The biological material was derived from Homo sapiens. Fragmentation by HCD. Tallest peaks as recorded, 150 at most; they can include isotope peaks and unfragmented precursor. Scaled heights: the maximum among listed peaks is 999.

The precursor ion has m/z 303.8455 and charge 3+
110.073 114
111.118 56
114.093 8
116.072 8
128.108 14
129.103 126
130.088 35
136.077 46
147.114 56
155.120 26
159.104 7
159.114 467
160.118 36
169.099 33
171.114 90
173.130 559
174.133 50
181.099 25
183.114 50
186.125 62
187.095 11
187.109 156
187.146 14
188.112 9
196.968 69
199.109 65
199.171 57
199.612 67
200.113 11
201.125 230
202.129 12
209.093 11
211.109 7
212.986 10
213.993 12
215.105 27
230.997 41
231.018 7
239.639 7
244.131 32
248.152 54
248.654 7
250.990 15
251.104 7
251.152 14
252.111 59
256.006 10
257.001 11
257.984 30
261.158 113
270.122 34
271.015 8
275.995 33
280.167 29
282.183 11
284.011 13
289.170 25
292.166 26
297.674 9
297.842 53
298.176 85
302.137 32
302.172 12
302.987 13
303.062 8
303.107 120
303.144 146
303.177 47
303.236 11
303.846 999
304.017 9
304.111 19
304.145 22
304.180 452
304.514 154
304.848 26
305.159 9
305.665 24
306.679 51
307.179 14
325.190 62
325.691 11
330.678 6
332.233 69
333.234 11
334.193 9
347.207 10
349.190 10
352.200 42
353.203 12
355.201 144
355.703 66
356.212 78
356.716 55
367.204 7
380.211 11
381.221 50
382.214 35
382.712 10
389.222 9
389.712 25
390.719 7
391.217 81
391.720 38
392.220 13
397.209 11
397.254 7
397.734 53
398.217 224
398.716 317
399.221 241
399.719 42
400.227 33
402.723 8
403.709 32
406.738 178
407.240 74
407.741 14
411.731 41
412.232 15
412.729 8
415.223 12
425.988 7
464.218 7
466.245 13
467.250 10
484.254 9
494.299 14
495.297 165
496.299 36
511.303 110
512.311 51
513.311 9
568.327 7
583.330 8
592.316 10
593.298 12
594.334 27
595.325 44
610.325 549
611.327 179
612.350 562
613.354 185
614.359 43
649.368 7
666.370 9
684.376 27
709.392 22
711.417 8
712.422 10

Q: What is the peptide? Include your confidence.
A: PTVTLHNK (firm)

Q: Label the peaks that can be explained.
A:
* 110.073 = imm. H
* 129.103 = y1-H2O
* 130.088 = y1-NH3
* 147.114 = y1
* 171.114 = a2
* 181.099 = b2-H2O
* 199.109 = b2
* 199.612 = y3(2+)
* 200.113 = y3(2+) 13C
* 244.131 = y2-NH3
* 261.158 = y2
* 280.167 = b3-H2O
* 297.674 = y5-H2O(2+)
* 297.842 = parent-H2O(3+)
* 298.176 = b3
* 302.172 = int TVT
* 303.846 = parent(3+)
* 306.679 = y5(2+)
* 307.179 = y5(2+) 13C
* 325.190 = b6(2+)
* 325.691 = b6(2+) 13C
* 334.193 = int TLH-H2O
* 347.207 = y6-H2O(2+)
* 352.200 = int TLH
* 353.203 = int TLH 13C
* 356.212 = y6(2+)
* 356.716 = y6(2+) 13C
* 381.221 = b4-H2O
* 382.214 = b7(2+)
* 382.712 = b7(2+) 13C
* 397.734 = y7-H2O(2+)
* 398.217 = y3
* 406.738 = y7(2+)
* 407.240 = y7(2+) 13C
* 407.741 = y7(2+) 13C2
* 466.245 = int TLHN
* 494.299 = b5-H2O
* 511.303 = y4
* 512.311 = y4 13C
* 513.311 = y4 13C2
* 594.334 = y5-H2O
* 595.325 = y5-NH3
* 612.350 = y5
* 613.354 = y5 13C
* 614.359 = y5 13C2
* 649.368 = b6
* 711.417 = y6